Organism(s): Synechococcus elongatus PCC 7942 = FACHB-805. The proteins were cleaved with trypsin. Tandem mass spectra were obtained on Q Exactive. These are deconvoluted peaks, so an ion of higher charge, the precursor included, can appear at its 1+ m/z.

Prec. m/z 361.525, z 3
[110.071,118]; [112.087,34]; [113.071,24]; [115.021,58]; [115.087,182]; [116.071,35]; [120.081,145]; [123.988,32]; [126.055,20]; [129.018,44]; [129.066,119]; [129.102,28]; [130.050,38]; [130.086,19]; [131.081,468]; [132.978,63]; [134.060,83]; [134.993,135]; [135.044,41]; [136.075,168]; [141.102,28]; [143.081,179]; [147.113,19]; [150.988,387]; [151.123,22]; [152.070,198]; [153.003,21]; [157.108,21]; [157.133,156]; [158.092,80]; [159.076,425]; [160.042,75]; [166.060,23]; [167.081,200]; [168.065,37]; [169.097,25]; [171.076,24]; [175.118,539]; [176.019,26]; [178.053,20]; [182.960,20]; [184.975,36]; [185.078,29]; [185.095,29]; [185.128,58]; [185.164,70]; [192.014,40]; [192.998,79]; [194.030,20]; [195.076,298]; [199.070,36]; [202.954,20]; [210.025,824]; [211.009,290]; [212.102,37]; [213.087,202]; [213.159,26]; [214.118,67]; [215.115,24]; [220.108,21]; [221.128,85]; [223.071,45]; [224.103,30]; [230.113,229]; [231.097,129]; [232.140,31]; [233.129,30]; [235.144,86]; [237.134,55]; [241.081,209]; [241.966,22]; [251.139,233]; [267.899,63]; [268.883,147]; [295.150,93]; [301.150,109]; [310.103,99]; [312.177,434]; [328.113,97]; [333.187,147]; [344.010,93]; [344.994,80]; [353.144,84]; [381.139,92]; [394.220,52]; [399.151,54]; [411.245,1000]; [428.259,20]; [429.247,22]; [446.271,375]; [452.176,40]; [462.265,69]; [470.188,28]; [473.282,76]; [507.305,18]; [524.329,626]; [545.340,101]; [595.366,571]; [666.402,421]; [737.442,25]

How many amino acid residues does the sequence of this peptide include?
The peptide has 10 residues.

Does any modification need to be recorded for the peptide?
No.

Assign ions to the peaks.
imm(H) = 110.071 | imm(R-NH3) = 112.087 | y1-H2O = 157.108 | y1-NH3 = 158.092 | y1 = 175.118 | int. SAA-H2O = 212.102 | int. AAA = 214.118 | int. SAA = 230.113 | a2 = 231.097 | b2-H2O = 241.081 | y2-NH3 = 295.150 | int. SAAA = 301.150 | y2 = 312.177 | b3-H2O = 328.113 | y3-NH3 = 394.220 | b4-H2O = 399.151 | y3 = 411.245 | b5-H2O = 470.188 | y4-NH3 = 507.305 | y4 = 524.329 | y5 = 595.366 | y6 = 666.402 | y7 = 737.442

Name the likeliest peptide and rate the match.
EESAAAIVHR - firm

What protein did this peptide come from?
Large ribosomal subunit protein uL4 (rplD, Q31L08), residues 26 to 35.

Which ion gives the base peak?
The peak at m/z 411.245 belongs to y3, i.e. the last 3 residues (VHR), charge 1+.